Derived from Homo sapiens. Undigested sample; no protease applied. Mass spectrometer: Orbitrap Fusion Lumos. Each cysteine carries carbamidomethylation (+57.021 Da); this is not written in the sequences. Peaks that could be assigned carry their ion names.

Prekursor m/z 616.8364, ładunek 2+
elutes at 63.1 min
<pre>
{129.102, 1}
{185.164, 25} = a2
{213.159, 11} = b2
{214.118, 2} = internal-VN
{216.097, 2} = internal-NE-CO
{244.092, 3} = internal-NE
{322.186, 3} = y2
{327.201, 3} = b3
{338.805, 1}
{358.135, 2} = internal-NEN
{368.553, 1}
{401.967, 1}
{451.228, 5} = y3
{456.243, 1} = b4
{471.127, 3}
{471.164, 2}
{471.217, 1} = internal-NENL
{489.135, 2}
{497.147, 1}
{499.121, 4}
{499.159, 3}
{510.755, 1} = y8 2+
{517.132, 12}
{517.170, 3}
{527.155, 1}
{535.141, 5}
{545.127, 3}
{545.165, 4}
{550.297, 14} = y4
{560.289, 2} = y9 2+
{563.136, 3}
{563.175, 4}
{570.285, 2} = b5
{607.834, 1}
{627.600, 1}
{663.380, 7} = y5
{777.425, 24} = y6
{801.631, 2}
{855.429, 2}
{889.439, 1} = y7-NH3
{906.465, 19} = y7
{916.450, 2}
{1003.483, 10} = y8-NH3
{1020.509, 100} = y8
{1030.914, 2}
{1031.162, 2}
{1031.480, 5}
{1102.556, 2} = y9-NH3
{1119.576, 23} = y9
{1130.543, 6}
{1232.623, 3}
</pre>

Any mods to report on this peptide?
None to report.

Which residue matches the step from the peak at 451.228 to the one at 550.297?
The difference is 99.069, which corresponds to valine (V), residue mass 99.068.

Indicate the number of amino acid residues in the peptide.
10 amino acid residues.

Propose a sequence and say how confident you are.
IVNENLVERF - almost certain

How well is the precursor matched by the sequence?
The theoretical m/z is 616.8353, which gives an error of +1.8 ppm.

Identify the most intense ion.
The peak at m/z 1020.509 is y8: the last 8 residues (NENLVERF), charge 1+.